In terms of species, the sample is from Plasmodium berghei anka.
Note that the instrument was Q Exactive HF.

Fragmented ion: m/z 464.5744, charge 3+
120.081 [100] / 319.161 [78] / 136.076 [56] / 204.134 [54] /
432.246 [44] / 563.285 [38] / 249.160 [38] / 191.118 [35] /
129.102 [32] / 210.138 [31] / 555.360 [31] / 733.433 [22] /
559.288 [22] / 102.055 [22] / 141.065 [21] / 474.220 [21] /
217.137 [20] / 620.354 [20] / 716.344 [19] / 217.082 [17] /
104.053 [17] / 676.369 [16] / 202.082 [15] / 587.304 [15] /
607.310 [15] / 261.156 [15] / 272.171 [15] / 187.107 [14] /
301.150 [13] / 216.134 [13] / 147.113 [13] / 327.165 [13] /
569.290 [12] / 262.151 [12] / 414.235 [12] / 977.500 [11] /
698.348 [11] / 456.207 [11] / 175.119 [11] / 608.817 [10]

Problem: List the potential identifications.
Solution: SKEEIEIMIN(+0.98)GK
Confidence: 99%

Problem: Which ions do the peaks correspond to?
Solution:
- E immonium, 102.055
- M immonium, 104.053
- y(1)-H2O, 129.102
- y(1), 147.113
- y(2)-NH3, 187.107
- y(2), 204.134
- b(2), 216.134
- y(3)-H2O, 301.150
- y(3), 319.161
- b(3)-H2O, 327.165
- y(4)-H2O, 414.235
- y(4), 432.246
- b(4)-H2O, 456.207
- b(4), 474.220
- y(5), 563.285
- b(5)-H2O, 569.290
- b(5), 587.304
- y(6), 676.369
- b(6), 716.344